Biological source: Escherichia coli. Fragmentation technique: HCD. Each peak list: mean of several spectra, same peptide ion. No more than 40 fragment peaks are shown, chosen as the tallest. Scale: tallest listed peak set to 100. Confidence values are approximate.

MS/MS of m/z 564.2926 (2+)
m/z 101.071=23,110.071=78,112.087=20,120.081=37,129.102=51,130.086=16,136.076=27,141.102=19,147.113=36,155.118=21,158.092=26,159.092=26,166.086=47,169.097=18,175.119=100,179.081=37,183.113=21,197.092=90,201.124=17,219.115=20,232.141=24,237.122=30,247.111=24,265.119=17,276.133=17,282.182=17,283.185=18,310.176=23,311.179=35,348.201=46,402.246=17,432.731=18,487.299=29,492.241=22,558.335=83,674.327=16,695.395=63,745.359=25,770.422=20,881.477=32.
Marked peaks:
* 101.071 = immonium Q
* 110.071 = immonium H
* 112.087 = immonium R-NH3
* 158.092 = y_1-NH3
* 159.092 = immonium W
* 175.119 = y_1
* 183.113 = b_2-CH4SO
* 219.115 = a_2
* 247.111 = b_2
* 348.201 = y_6++
* 432.731 = y_7-NH3++
* 487.299 = y_4
* 558.335 = y_5
* 695.395 = y_6
* 881.477 = y_7
Putative peptide: VM[+15.9949]WHAAQIR
Confidence in the match: 99%
Share of listed intensity explained: 47%
Backbone bonds with an ion: 5 of 8
Protein: Glutathione reductase (gor, P06715)
Residues whose order the peaks leave open: V1-M2, A6-I8